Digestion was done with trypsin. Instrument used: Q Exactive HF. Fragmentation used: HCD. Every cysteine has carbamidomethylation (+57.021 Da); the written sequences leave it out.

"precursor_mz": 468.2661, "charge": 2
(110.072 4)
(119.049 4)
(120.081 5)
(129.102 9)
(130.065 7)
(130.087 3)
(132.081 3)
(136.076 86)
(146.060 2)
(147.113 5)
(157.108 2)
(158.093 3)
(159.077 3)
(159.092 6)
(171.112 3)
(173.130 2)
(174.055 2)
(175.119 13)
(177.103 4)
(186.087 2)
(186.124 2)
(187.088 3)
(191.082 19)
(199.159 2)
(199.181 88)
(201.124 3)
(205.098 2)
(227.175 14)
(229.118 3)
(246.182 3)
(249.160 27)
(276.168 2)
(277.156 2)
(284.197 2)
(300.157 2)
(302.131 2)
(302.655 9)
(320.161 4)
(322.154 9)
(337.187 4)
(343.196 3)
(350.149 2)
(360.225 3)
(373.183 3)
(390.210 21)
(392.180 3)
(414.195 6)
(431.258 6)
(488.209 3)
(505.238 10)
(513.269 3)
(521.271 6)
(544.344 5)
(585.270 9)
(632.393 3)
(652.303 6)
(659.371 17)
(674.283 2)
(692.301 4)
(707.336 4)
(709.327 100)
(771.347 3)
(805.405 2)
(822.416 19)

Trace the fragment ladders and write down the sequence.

The 2+ precursor ion, m/z 468.2661, has neutral mass 934.518 Da.

With water plus a proton (19.018) as the starting point, the y ladder from the C-terminus reads:
y1 147.113: +128.095 = K
y2 246.182: +99.069 = V
y3 360.225: +114.043 = N
y4 431.258: +71.033 = A
y5 544.344: +113.086 = L/I
y6 659.371: +115.027 = D
Spacing between the final y ion and MH+: 276.15 = a mass that would fit L/I + Y

Beginning at a proton (1.007), read the b ions from the N-terminus:
b2 277.156: +276.149 = a mass that would fit L/I + Y
b3 392.180: +115.024 = D

What the steps support is <276.149>DLANVK; they leave the rest open. L is written for L/I.

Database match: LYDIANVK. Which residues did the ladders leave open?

276.149 Da is LY, whose residues add up to 276.147.
Calculated mass 934.512 Da; observed 934.518 Da.

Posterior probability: 99%
Matched peaks: 136.076 imm Y, 249.160 a2+, 659.371 y6+, 129.102 y1-H2O+, 414.195 internal DIAN, 431.258 y4+, 147.113 y1+, 544.344 y5+, 130.087 y1-NH3+, 360.225 y3+, 392.180 b3+, 246.182 y2+, 343.196 y3-NH3+, 277.156 b2+, 300.157 internal DIA, 805.405 y7-NH3+
Apparently also in the isolation window: IIGFDNTR [z=2] - 175.119 y1+, 227.175 b2+, 276.168 y2+, 284.197 b3+, 390.210 y3+, 505.238 y4+, 652.303 y5+, 709.327 y6+